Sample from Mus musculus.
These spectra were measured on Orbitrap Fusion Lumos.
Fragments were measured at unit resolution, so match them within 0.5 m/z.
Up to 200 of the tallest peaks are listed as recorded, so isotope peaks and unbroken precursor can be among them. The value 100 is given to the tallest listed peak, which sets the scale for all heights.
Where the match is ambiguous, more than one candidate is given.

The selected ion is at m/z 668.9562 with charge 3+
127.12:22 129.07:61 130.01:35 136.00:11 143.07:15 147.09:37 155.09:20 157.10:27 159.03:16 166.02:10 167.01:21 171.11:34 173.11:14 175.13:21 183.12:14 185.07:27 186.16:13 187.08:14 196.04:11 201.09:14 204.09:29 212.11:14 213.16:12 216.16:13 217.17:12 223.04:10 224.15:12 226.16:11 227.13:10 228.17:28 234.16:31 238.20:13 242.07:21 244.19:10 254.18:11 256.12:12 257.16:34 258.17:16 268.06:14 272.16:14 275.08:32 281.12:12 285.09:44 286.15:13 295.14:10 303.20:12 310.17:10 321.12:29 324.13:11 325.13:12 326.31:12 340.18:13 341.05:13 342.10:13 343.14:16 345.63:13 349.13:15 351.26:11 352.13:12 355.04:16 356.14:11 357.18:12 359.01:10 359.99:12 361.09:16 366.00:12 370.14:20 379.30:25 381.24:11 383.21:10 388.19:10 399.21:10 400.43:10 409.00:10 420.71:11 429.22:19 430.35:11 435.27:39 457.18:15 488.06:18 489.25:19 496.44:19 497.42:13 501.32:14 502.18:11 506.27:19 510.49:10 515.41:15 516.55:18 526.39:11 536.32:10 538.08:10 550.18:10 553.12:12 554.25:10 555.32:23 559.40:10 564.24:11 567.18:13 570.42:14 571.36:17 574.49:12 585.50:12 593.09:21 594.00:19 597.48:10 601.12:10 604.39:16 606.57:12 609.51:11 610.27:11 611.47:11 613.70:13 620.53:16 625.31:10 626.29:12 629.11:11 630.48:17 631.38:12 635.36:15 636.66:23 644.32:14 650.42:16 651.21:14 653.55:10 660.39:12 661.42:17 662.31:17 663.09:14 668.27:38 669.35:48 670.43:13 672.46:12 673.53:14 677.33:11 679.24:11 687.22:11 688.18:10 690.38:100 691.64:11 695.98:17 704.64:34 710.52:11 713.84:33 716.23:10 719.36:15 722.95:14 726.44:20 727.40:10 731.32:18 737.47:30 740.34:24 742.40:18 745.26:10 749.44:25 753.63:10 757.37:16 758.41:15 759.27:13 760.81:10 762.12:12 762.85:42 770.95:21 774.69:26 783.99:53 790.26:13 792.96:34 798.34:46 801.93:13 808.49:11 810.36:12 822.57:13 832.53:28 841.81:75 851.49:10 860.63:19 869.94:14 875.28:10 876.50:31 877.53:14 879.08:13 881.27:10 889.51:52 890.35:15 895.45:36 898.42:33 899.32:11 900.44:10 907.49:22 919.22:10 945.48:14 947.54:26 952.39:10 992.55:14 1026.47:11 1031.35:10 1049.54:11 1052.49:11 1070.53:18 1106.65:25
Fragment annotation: y1-H2O (129.07), b2 (285.09), y1 (147.09), a2 or y3-H2O (257.16), y3 (275.08), y2 (204.09), y15 2+ (832.53), y5 (489.25), b4 (429.22), y7 (757.37), y9 (945.48), y4 (388.19), y11 2+ (597.48)
Putative peptide: HFGSS(+79.97)SETFSTHMTLAGK [45%]; alternatively HFGSSS(+79.97)ETFSTHMTLAGK [25%]; alternatively HFGS(+79.97)SSETFSTHMTLAGK [15%]; alternatively HFGSSSET(+79.97)FSTHMTLAGK [10%]
Source protein: DmX-like protein 1 (Dmxl1, Q6PNC0)
Measured neutral mass: 2003.847 Da